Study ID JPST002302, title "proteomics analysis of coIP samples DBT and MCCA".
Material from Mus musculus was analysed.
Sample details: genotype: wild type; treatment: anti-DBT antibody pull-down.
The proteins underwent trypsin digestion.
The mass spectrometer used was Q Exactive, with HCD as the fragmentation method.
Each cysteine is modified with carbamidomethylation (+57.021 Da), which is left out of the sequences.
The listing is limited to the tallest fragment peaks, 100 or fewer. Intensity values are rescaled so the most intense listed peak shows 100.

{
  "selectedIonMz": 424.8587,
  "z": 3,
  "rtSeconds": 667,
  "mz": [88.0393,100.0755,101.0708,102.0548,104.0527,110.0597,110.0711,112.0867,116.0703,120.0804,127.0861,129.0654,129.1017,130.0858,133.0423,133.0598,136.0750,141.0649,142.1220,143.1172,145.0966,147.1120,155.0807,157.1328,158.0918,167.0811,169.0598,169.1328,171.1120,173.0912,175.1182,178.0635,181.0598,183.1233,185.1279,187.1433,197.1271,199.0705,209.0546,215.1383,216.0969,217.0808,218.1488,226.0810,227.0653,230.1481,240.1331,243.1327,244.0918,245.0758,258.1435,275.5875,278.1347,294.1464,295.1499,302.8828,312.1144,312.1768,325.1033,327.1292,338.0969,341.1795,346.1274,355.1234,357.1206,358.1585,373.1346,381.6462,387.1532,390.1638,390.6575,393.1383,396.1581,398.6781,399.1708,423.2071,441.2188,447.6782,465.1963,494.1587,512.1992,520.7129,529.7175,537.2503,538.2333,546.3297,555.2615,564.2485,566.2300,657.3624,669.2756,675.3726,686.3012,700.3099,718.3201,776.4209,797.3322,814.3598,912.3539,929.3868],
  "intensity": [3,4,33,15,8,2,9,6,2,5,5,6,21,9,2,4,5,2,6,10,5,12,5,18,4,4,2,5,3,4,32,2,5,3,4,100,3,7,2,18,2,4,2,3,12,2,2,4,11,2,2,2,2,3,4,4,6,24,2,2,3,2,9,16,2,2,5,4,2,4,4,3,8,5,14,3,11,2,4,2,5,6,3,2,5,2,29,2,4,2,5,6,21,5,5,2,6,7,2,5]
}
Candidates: {"TLEDQMNEHR": 0.99}
Chemical formula: C50H81N17O20S | Precursor error: -1.7 ppm | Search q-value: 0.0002 | Precursor neutral mass: 1271.554 Da | Residues whose order the peaks leave open: T1-L2
Marked peaks: y1 at 175.1182 | y2 at 312.1768 | y3 at 441.2188 | y4 at 555.2615 | y4++ at 278.1347 | y5 at 686.3012 | y6 at 814.3598 | y7 at 929.3868 | y7++ at 465.1963 | y8++ at 529.7175 | b2 at 215.1383 | y1-NH3 at 158.0918 | y2-NH3 at 295.1499 | y3-H2O at 423.2071 | y4-H2O at 537.2503 | y4-NH3 at 538.2333 | y5-NH3 at 669.2756 | y6-NH3 at 797.3322 | y6-H2O++ at 398.6781 | y6-NH3++ at 399.1708 | y7-NH3 at 912.3539 | y8-H2O++ at 520.7129 | b2-H2O at 197.1271 | a2 at 187.1433 | DQ-CO internal at 216.0969 | ED-CO internal at 217.0808 | ED-H2O internal at 227.0653 | LE internal at 243.1327 | DQ internal at 244.0918 | ED internal at 245.0758 | EDQ-H2O internal at 355.1234 | LED internal at 358.1585 | EDQ internal at 373.1346 | imm. D at 88.0393 | imm. Q at 101.0708 | imm. E at 102.0548 | imm. M at 104.0527 | imm. H at 110.0711 | imm. R-NH3 at 112.0867